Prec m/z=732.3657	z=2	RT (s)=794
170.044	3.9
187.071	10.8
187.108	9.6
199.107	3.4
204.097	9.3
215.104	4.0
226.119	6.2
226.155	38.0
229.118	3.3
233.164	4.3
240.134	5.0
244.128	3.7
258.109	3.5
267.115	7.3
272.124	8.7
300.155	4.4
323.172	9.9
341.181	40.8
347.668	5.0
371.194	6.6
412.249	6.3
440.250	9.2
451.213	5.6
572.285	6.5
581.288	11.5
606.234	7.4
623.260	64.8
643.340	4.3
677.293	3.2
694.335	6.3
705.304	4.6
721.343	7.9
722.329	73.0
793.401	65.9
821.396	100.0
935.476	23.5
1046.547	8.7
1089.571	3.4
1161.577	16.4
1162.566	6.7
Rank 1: MYRGDVVPKDVNA (0.99)
Error: -4.8 ppm | Bond coverage: 7 of 12 | Precursor neutral mass: 1462.717 Da
Marked peaks: 204.097 (y2); 643.340 (y6); 451.213 (b3); 623.260 (b5); 722.329 (b6); 821.396 (b7); 1046.547 (b9); 1161.577 (b10); 581.288 (b10++); 187.071 (y2-NH3); 606.234 (b5-NH3); 705.304 (b6-NH3); 572.285 (b10-H2O++); 267.115 (a2); 694.335 (a6); 793.401 (a7); 187.108 (internal DV-CO); 215.104 (internal DV); 226.155 (internal PK); 244.128 (internal KD); 272.124 (internal GDV); 341.181 (internal PKD); 371.194 (internal GDVV); 440.250 (internal VPKD)

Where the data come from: Species sampled: Medicago x varia. Take into account that no protease digestion was applied to these peptides.